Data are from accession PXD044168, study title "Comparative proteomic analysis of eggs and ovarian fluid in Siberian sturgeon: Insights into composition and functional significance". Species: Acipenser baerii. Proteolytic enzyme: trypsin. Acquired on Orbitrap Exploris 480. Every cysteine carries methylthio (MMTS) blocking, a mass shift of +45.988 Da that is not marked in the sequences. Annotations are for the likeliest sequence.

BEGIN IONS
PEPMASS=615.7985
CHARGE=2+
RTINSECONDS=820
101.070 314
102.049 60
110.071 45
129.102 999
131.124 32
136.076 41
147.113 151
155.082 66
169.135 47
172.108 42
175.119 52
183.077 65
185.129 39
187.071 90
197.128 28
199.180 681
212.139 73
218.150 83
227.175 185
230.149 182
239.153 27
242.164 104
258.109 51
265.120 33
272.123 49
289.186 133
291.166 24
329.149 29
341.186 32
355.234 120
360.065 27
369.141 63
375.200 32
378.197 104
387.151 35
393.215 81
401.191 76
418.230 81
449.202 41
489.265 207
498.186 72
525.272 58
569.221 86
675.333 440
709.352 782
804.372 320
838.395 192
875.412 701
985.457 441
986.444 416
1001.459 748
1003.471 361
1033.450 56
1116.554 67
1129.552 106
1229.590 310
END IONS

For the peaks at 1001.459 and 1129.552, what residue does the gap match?
Difference 128.093, in line with lysine (K) (residue mass 128.095).

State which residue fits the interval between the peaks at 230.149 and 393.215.
The spacing comes out at 163.066. That corresponds to tyrosine (Y), residue mass 163.063.

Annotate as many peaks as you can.
147.11 y1 +K | 291.17 y3 +GS | 378.20 y4 +S | 525.27 y5 +F | 709.35 y7 +PS | 838.40 y8 +E | 1001.46 y9 +Y | 1129.55 y10 +K | 230.15 b2 +TK | 393.22 b3 +Y | 129.10 y1-H2O | 212.14 b2-H2O | 375.20 b3-H2O | 136.08 imm(Y)

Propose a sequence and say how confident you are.
TKYEPSFSGSK - 90%